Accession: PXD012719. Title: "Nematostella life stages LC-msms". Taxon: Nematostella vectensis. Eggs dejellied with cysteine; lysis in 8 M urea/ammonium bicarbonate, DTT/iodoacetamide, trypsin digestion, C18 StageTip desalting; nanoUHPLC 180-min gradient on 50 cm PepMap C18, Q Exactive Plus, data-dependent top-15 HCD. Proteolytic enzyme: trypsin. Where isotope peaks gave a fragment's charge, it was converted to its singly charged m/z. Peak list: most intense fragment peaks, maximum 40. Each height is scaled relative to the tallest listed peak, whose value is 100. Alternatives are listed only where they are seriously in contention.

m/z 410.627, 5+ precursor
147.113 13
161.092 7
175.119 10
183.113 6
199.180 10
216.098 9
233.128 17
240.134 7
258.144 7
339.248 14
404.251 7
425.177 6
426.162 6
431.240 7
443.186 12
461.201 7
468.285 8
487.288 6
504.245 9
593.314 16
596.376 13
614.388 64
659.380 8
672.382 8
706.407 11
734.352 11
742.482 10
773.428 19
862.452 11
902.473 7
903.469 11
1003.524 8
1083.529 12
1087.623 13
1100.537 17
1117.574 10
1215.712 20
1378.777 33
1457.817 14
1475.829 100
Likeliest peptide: TSQGSLPYKDVMKPLKEK
Reliability: confident, 99%
Modifications: none
Protein's organism: Nematostella vectensis
Measured neutral mass: 2048.099 Da
Peak annotations:
147.11,y_1
161.09,a_2
216.10,int. SQ
258.14,y_2-H2O
404.25,y_3
443.19,b_5-H2O
461.20,b_5
468.29,int. PLKE
504.25,int. PYKD
596.38,y_5-H2O
614.39,y_5
734.35,int. PYKDVM
742.48,y_6
1087.62,y_9
1215.71,y_10
1378.78,y_11
1457.82,y_12-H2O
1475.83,y_12